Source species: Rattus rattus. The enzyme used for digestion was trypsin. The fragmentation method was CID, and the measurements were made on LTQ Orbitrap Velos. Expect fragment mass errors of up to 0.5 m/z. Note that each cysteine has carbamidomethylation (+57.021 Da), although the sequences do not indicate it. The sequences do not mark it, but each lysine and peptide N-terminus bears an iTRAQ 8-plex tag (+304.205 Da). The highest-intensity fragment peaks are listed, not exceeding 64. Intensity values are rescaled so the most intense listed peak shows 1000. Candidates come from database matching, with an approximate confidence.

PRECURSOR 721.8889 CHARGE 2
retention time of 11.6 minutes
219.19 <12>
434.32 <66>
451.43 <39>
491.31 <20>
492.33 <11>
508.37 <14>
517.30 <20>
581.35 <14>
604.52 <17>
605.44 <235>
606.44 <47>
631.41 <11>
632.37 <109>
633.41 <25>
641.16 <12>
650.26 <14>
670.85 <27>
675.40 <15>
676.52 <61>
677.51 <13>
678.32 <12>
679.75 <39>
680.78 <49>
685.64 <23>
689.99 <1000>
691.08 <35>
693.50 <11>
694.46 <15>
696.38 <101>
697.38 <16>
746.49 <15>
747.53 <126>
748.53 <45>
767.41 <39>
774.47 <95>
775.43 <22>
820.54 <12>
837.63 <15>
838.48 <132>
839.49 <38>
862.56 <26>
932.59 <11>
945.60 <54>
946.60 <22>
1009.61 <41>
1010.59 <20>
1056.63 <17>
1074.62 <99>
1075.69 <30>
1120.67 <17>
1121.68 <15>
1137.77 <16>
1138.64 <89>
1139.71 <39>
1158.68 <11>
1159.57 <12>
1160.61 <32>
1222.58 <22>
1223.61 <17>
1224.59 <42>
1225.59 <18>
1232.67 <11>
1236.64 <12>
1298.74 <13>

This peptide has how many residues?
8 amino acid residues.

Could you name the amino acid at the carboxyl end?
Lysine, K.

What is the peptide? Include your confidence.
EM[Oxidation]DAAPGK (firm, 99%)

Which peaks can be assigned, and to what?
y1 at 451.43; y2 at 508.37; y3 at 605.44; y4 at 676.52; y5 at 747.53; y6 at 862.56; y7 at 1009.61; b3 at 696.38; b4 at 767.41; b5 at 838.48; y3 13C at 606.44; y4 13C at 677.51; b3 13C at 697.38; y5 13C at 748.53; b5 13C at 839.49; y7 13C at 1010.59

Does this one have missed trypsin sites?
No site was missed.

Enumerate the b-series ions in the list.
b3, b4 and b5.

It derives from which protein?
Protein SDA1 homolog (Sdad1, Q5XIQ5, Rattus norvegicus), residues 566 to 573.